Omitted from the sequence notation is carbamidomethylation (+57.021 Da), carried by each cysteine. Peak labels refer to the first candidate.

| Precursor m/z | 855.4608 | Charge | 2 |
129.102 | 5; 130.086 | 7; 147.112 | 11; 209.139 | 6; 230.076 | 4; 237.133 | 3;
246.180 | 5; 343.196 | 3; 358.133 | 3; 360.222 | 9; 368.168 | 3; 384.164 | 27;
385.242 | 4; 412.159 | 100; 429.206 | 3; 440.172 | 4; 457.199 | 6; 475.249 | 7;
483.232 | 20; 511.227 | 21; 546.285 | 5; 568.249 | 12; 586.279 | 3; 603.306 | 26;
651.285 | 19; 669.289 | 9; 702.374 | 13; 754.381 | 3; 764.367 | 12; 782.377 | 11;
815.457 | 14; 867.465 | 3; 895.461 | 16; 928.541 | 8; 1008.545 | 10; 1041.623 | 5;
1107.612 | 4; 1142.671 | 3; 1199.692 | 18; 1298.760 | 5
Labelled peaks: 147.11 is y1 +K, 246.18 is y2 +V, 360.22 is y3 +N, 475.25 is y4 +D, 546.29 is y5 +A, 603.31 is y6 +G, 702.37 is y7 +V, 815.46 is y8 +L, 928.54 is y9 +I, 1041.62 is y10 +L, 1142.67 is y11 +T, 1199.69 is y12 +G, 1298.76 is y13 +V, 412.16 is b3 +(-17.03)-QYH, 511.23 is b4 +V, 568.25 is b5 +G, 669.29 is b6 +T, 782.38 is b7 +L, 895.46 is b8 +I, 1008.55 is b9 +L, 1107.61 is b10 +V, 129.10 is y1-H2O, 130.09 is y1-NH3, 343.20 is y3-NH3, 586.28 is y6-NH3, 651.29 is b6-H2O, 764.37 is b7-H2O, 384.16 is a3, 483.23 is a4, 754.38 is a7, 867.47 is a8, 209.14 is int(HV-CO), 230.08 is int(DN), 237.13 is int(HV), 358.13 is int(GADN), 385.24 is int(GTLI)
Potential peptides:
1. (-17.03)-QYHVGTLILVGADNVK [confident]
Modified residues: cyclisation to pyroglutamate on the N-terminus; Calculated monoisotopic mass: 1708.9148 Da; Intensity explained: 96%; Protein match: Plastocyanin-like domain-containing protein (NITMOv2_3660, A0A0K2GHG0); Species: Nitrospira moscoviensis

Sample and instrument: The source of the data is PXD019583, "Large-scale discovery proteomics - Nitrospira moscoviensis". Sample source (organism): Nitrospira moscoviensis. Enzymatic digestion was performed using trypsin. These spectra were measured on Q Exactive.